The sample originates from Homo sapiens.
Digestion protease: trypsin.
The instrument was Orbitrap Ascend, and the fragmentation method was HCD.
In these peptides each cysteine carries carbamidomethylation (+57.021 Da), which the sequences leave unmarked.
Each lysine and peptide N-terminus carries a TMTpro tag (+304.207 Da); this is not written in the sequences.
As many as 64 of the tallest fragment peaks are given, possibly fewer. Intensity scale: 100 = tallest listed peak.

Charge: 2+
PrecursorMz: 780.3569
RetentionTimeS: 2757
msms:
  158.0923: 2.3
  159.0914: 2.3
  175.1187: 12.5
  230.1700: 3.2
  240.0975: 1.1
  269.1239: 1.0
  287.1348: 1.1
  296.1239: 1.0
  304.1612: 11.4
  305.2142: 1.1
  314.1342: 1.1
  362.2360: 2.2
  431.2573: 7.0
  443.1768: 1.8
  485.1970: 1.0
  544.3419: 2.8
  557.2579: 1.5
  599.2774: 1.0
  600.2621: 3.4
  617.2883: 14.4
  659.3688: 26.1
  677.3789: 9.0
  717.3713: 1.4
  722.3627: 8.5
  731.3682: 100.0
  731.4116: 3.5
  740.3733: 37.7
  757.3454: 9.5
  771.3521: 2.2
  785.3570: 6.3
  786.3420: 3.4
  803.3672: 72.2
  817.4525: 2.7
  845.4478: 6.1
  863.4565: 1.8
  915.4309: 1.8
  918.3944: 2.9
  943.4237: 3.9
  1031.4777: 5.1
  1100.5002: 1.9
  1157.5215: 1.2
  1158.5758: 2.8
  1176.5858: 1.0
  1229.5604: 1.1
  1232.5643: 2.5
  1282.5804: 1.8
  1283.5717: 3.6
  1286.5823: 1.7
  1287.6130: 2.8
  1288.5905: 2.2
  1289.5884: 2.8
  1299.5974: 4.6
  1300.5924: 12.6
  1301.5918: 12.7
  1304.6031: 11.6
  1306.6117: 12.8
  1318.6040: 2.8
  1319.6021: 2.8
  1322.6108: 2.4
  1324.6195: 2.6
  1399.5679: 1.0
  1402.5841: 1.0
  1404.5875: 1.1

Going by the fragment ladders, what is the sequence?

Precursor: m/z 780.3569; charge: 2+; neutral mass: 1558.699 Da.

The y ions, taken from the C-terminus, build up from water plus a proton (19.018):
y1 175.1187: +156.1009 = R
y2 304.1612: +129.0425 = E
y? 617.2883: +313.1271 = a gap, left open
y? 803.3672: +186.0789 = W
y? 918.3944: +115.0272 = D
y? 1031.4777: +113.0833 = L/I
Remaining mass between the last y ion and MH+: 528.23 = a gap, left open

b-ion ladder, read starting at the N-terminus, from a single proton (1.007):
b1 362.2360: +361.2287 = G with the terminal +304.21
b? 757.3454: +395.1094 = a gap, left open
b? 943.4237: +186.0783 = W

The complement of y 1031.4777 lies 167.00 from b 362.2360: S(+79.97)

Result: GS[Phospho]LDW[313.1271 Da]ER, incomplete where a mass is shown. I and L are not distinguished.

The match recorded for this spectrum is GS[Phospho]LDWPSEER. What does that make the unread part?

313.1271: PSE, 313.127 by calculation
Its calculated mass is 1558.699 Da, and the precursor gives 1558.699.

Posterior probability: 0.99
Peak labels:
- 175.1187: y1 +R
- 304.1612: y2 +E
- 617.2883: y5 +PSE
- 803.3672: y6 +W
- 918.3944: y7 +D
- 1031.4777: y8 +L
- 362.2360: b1 +G
- 757.3454: b4 +S[Phospho]LD
- 943.4237: b5 +W
- 158.0923: y1-NH3
- 287.1348: y2-NH3
- 599.2774: y5-H2O
- 600.2621: y5-NH3
- 785.3570: y6-H2O
- 786.3420: y6-NH3
- 1100.5002: y9-H3PO4
- 431.2573: b2-H3PO4
- 544.3419: b3-H3PO4
- 659.3688: b4-H3PO4
- 845.4478: b5-H3PO4
- 1158.5758: b8-H3PO4
- 1287.6130: b9-H3PO4
- 915.4309: a5
- 731.3682: precursor-H3PO4(2+)
- 771.3521: precursor-H2O(2+)
- 296.1239: int(PSE-H2O)
- 314.1342: int(PSE)
- 443.1768: int(PSEE)
- 159.0914: immonium W
- 305.2142: whole tag